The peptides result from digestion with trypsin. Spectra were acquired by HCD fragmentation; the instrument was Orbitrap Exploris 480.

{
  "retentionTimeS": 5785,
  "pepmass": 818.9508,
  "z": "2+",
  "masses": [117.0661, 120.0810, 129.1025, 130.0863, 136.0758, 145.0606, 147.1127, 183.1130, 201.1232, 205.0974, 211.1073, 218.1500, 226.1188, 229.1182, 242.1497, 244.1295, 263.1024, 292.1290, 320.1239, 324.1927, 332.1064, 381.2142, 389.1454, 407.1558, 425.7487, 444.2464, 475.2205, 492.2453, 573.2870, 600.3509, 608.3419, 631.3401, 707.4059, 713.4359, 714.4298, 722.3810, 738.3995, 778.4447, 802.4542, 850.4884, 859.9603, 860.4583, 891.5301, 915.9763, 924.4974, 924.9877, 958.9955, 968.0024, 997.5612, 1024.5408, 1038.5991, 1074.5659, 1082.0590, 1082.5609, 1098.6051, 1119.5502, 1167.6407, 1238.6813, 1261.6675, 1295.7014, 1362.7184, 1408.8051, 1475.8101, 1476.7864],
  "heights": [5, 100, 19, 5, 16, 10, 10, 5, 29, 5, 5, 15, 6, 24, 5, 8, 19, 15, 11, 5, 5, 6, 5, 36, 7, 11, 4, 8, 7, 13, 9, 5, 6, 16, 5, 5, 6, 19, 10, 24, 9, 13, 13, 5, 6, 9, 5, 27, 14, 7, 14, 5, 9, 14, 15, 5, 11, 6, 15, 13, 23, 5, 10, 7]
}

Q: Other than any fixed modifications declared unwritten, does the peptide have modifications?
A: Modifications to report: none.

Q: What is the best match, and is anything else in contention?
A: EVLGAEFIAVYQAVK
Conf.: 98%

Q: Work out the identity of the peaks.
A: 120.0810 [imm(F)] | 129.1025 [y1-H2O+] | 130.0863 [y1-NH3+] | 136.0758 [imm(Y)] | 147.1127 [y1+] | 201.1232 [a2+] | 211.1073 [b2-H2O+] | 229.1182 [b2+] | 242.1497 [int. LGA] | 324.1927 [b3-H2O+] | 381.2142 [b4-H2O+] | 608.3419 [y5+] | 707.4059 [y6+] | 778.4447 [y7+] | 891.5301 [y8+] | 1038.5991 [y9+] | 1167.6407 [y10+] | 1238.6813 [y11+] | 1295.7014 [y12+]

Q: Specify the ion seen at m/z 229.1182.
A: m/z 229.1182 represents b2+, namely the first 2 residues (EV), charge 1+.

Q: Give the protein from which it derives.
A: L-glutamine synthetase (Pden_1397, A1B1V4), residues 415 to 429.